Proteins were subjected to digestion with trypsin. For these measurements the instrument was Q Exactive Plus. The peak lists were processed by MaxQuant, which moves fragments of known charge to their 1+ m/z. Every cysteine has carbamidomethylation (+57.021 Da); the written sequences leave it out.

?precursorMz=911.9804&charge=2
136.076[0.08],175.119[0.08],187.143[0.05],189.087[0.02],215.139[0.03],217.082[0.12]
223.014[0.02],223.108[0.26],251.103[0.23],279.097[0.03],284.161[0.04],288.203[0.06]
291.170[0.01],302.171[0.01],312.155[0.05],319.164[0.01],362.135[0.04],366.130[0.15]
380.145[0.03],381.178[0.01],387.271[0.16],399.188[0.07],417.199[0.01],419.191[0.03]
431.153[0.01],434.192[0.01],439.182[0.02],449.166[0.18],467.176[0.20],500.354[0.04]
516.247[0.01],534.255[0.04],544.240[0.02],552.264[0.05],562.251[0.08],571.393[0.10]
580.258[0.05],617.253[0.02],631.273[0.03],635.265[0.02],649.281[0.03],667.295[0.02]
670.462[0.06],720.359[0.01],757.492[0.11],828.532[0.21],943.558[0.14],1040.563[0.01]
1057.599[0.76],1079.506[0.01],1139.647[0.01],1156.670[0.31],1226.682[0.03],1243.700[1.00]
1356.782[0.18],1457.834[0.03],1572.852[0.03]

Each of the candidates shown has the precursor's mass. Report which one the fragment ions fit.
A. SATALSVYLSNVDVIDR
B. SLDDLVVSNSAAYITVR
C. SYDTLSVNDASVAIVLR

Best fit: C
Matches among the b and y ions: 1 for A, 1 for B and 20 for C.

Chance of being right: 99%
Peak annotations:
136.076 → imm Y
175.119 → y1
187.143 → internal-TL-CO
189.087 → internal-DT-CO
215.139 → internal-TL
217.082 → internal-DT
223.108 → a2
251.103 → b2
279.097 → internal-YD
284.161 → internal-TLS-H2O
288.203 → y2
302.171 → internal-TLS
362.135 → internal-YDT-H2O
366.130 → b3
380.145 → internal-YDT
387.271 → y3
417.199 → internal-DTLS
439.182 → a4
449.166 → b4-H2O
467.176 → b4
500.354 → y4
552.264 → a5
562.251 → b5-H2O
571.393 → y5
580.258 → b5
649.281 → b6-H2O
667.295 → b6
670.462 → y6
757.492 → y7
828.532 → y8
943.558 → y9
1040.563 → y10-NH3
1057.599 → y10
1139.647 → y11-NH3
1156.670 → y11
1226.682 → y12-NH3
1243.700 → y12
1356.782 → y13
1457.834 → y14
1572.852 → y15